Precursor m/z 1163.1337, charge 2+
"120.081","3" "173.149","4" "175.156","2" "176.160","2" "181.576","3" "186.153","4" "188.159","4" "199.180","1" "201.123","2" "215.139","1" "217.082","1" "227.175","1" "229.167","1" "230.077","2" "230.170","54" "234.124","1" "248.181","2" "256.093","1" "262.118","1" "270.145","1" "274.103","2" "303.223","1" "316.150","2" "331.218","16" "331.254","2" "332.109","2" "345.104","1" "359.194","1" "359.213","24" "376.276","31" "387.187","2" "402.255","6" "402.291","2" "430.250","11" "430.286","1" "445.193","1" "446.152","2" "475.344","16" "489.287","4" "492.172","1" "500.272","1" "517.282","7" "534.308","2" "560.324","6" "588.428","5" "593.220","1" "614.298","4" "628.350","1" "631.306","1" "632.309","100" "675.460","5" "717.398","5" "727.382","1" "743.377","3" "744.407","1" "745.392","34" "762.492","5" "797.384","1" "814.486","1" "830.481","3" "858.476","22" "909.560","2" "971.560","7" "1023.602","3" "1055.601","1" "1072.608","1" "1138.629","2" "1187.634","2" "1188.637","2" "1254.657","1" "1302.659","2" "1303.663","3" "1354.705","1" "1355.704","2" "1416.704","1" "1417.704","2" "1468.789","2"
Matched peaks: {"y1 +K[+229.1629]": 376.276, "y2 +V": 475.344, "y3 +I": 588.428, "y4 +S": 675.460, "y5 +S": 762.492, "y6 +F": 909.560, "y7 +N": 1023.602, "y8 +D": 1138.629, "y10 +TD": 1354.705, "b1 +[+229.1629]-E": 359.213, "b2 +A": 430.250, "b3 +S": 517.282, "b4 +D": 632.309, "b5 +I": 745.392, "b6 +I": 858.476, "b7 +L": 971.560, "b8 +T": 1072.608, "b9 +D": 1187.634, "b10 +D": 1302.659, "b11 +N": 1416.704, "b4-H2O": 614.298, "b5-H2O": 727.382, "a1": 331.218, "a2": 402.255, "a3": 489.287, "a5": 717.398, "a6": 830.481, "internal II-CO": 199.180, "internal SI": 201.123, "internal LT": 215.139, "internal TD": 217.082, "internal II": 227.175, "internal DN": 230.077, "internal NF-CO": 234.124, "internal ASD-H2O": 256.093, "internal NF": 262.118, "internal ASD": 274.103, "internal SDI": 316.150, "internal TDD": 332.109, "internal DDN": 345.104, "internal ASDI": 387.187, "internal LTDD": 445.193, "internal TDDN": 446.152, "internal DDNF": 492.172, "Imm-F": 120.081, "intact tag": 230.170, "b9 iso1": 1188.637, "b10 iso1": 1303.663, "y10 iso1": 1355.704, "b11 iso1": 1417.704}
Call: [+229.1629]-EASDIILTDDNFSSIVK[+229.1629] (very strong)
Modified residues: a TMT 6/10/11-plex tag on the N-terminus and a TMT 6/10/11-plex tag on K17 | Formula: C97[13C]8H171N21[15N]2O35 | Calculated mass: 2324.2517 Da | Bond coverage: 16 of 16 | Source protein: Plasma membrane calcium-transporting ATPase 2 (Atp2b2, Q9R0K7) | Position in protein: 802-818 | Protein's organism: Mus musculus | Order not shown by the fragments: none

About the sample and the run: Sample: Mus musculus. Recorded for this sample: strain: C57BL/6J background; material: hippocampus; time: postnatal day 20; extract: total proteome (phospho-enrichment flow-through), high-pH reversed-phase fraction; tmt mix: 5 control and 5 Ndr1/2 double knockout hippocampi; fraction: high-pH fraction 4. The enzyme used for digestion was trypsin. Acquired on Orbitrap Eclipse with HCD.